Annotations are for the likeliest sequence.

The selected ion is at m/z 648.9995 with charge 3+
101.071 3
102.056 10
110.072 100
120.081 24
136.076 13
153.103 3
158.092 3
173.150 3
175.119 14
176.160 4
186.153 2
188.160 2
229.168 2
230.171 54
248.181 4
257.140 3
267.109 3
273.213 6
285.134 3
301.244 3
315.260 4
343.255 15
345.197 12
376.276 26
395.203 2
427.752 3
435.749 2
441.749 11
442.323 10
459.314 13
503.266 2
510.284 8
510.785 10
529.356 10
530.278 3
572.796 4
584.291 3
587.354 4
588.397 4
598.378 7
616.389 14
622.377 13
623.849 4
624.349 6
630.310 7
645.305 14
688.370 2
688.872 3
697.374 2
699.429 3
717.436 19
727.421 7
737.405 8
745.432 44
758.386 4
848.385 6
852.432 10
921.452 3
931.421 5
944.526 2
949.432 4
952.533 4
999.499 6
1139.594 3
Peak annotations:
376.28	y1 +K(tmt)
343.26	b1 +(tmt)-L
442.32	b2 +V
529.36	b3 +S
616.39	b4 +S
745.43	b5 +E
441.75	b6 2+ +H
572.80	b8 2+ +FD
630.31	b9 2+ +D
459.31	y2-CH4SO
622.38	y3-CH4SO
737.41	y4-CH4SO
852.43	y5-CH4SO
999.50	y6-CH4SO
598.38	b4-H2O
727.42	b5-H2O
315.26	a1
588.40	a4
717.44	a5
257.14	int(HF-CO)
267.11	int(EH)
285.13	int(HF)
102.06	immonium E
110.07	immonium H
120.08	immonium F
136.08	immonium Y
230.17	tag ion
Peptide call: (tmt)-LVSSEHFDDYM(ox)K(tmt) - 99%
Molecular formula: C81[13C]8H135N17[15N]2O27S | Calculated mass: 1943.9705 Da | Intensity explained: 73% | Bond coverage: 9 of 11 | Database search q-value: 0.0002 | Protein match: Myelin P2 protein (Pmp2, P24526) | Organism: Mus musculus | Precursor neutral mass: 1943.977 Da

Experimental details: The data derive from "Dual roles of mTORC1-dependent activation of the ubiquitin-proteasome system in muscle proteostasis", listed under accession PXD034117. Taxonomy: Mus musculus. The sample: material: skeletal muscle. The digestion used trypsin. Mass spectrometer: Q Exactive HF.